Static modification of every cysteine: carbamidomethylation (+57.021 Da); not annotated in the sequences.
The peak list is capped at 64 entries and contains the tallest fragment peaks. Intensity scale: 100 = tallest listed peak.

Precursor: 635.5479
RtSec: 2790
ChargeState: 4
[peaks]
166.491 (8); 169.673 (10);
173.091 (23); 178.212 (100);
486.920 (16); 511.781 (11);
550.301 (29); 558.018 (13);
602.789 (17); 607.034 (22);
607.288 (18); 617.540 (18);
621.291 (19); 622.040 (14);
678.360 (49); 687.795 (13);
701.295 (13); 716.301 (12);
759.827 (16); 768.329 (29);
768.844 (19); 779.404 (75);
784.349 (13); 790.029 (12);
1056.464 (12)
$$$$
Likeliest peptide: TAADKDRGEEDADGSK(gg)TQDLFR (probable, 90%)
Calculated mass: 2538.1583 Da | Bonds covered: 7 of 21 | Organism: Homo sapiens | Precursor neutral mass: 2538.162 Da | Order taken from the database: T1-A2, A3-D13, D19-R22
Annotation: 550.301 [y4], 678.360 [y5], 779.404 [y6], 173.091 [b2], 687.795 [b13++], 716.301 [b14++], 759.827 [b15++], 1056.464 [b10-NH3]

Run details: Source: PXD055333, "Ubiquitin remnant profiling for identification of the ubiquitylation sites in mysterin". The sample material stems from Homo sapiens. Conditions of this sample: strain: HEK293T; material: cells; genotype: mysterin RING finger and ATPase mutant (H4014N/K2426A/K2775A) overexpression; extract: K-ε-GG ubiquitin remnant peptide enrichment. The sample was digested using trypsin. Instrument = Orbitrap Fusion Lumos; fragmentation = HCD.